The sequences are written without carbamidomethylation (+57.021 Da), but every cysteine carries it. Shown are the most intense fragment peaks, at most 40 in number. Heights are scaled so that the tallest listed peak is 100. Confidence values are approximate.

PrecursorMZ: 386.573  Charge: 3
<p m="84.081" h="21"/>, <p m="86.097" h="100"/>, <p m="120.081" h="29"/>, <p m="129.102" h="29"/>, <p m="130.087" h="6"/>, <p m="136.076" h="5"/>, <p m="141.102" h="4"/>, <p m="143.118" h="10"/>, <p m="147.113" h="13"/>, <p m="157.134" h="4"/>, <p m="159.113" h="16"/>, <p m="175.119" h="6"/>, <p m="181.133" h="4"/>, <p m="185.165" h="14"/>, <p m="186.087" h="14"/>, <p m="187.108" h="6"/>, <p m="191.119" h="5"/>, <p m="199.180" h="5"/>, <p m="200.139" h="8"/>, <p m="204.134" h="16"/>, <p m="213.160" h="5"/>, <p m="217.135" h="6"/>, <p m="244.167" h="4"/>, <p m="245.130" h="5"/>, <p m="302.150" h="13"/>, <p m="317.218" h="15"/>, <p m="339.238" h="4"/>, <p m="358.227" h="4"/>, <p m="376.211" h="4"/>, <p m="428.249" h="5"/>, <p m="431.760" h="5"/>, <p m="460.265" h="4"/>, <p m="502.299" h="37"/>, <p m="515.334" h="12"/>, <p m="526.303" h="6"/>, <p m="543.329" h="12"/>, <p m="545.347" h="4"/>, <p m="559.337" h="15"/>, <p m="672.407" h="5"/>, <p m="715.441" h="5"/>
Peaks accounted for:
84.08 Imm-K-NH3
86.10 Imm-L/I
120.08 Imm-F
129.10 y1-H2O
130.09 y1-NH3
147.11 y1
159.11 y3^2
186.09 int(GQ)
187.11 y2-NH3
204.13 y2
217.14 int(PF-CO)
245.13 int(PF)
302.15 int(PFG)
317.22 y3
339.24 b3
428.25 y4-NH3
502.30 y5
515.33 a5
526.30 b5-NH3
543.33 b5
672.41 y7
Leading candidate: KIPFGIGQIGK (prob. 99%)
Modified residues: none
Formula: C55H92N14O13
Explained intensity: 76%
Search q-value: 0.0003

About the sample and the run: Proteolysis was carried out with trypsin.